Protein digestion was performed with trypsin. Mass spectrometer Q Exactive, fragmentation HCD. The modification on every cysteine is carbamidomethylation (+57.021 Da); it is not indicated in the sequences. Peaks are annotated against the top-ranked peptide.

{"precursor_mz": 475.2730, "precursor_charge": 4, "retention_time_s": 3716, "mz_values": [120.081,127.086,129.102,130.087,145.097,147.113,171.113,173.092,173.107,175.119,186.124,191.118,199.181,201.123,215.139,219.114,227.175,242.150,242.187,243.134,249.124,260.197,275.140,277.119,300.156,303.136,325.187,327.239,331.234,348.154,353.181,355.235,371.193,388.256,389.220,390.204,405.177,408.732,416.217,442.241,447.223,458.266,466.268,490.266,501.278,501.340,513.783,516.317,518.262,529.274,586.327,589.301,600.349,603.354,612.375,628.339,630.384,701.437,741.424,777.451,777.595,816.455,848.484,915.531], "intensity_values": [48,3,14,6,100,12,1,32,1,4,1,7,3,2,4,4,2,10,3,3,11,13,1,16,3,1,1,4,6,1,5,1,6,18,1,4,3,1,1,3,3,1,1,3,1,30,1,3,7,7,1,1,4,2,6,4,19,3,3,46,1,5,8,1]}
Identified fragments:
m/z 175.119: y1
m/z 516.317: y4
m/z 701.437: y6
m/z 816.455: y7
m/z 408.732: y7(2+)
m/z 915.531: y8
m/z 458.266: y8(2+)
m/z 442.241: b4
m/z 529.274: b5
m/z 628.339: b6
m/z 741.424: b7
m/z 513.783: y9-H2O(2+)
m/z 127.086: b2-NH3(2+)
m/z 501.278: a5
m/z 600.349: a6
Possible peptides: {"IRGDSVLLEVDGKEVLR": 0.90}
Mods: none
Molecular formula: C82H144N24O27
Monoisotopic mass: 1897.0633 Da
Mass error: -0.2 ppm
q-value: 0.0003
Precursor neutral mass: 1897.063 Da
Residues whose order the peaks leave open: I1-D4, L8-E9, G12-K13, E14-L16